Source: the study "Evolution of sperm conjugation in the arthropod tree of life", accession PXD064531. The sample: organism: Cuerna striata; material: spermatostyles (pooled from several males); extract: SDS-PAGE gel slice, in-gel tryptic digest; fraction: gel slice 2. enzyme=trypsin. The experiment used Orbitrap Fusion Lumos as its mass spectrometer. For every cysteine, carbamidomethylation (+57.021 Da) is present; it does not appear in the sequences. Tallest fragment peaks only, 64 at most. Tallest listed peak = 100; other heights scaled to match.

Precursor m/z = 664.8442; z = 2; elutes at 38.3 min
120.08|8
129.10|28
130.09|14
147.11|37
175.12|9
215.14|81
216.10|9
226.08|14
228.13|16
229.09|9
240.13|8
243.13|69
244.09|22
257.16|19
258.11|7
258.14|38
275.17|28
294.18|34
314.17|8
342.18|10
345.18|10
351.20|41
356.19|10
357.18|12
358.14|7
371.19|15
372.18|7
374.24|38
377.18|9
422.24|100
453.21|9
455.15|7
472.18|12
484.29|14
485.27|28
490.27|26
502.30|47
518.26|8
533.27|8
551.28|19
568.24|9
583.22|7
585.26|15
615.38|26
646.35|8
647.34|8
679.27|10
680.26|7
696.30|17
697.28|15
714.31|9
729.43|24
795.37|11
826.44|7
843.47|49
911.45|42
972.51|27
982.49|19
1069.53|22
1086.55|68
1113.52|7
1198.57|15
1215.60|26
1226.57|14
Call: IENENNIQVQK
Assignment confidence: very high, 99%
Runners-up: none
Modifications: none; Elemental formula: C55H93N17O21; Calculated monoisotopic mass: 1327.6732 Da; Mass error: +0.5 ppm; Cleavages seen: 10 of 10; Source protein: Calponin-homology (CH) domain-containing protein (g.31663, A0A1B6FQG1); Location: 310-320; Neutral mass: 1327.674 Da
Assigned peaks: y7++ (422.24), a2 (215.14), b2 (243.13), y9 (1086.55), y7 (843.47), y4 (502.30), y3 (374.24), y2-NH3 (258.14), y1 (147.11), y4-NH3 (485.27), y2 (275.17), y1-H2O (129.10), y8 (972.51), y5 (615.38), y10 (1215.60), y6 (729.43), int. EN (244.09), y9-NH3 (1069.53), y2-H2O (257.16), b6-H2O (696.30), int. NI (228.13), b6-NH3 (697.28), y10-NH3 (1198.57), int. EN-H2O (226.08), y1-NH3 (130.09), y4-H2O (484.29), int. NENN (472.18), b3 (357.18), int. NIQ (356.19), int. NNI (342.18), int. EN-CO (216.10), b6 (714.31), int. NN (229.09), int. NEN (358.14), y7-NH3 (826.44)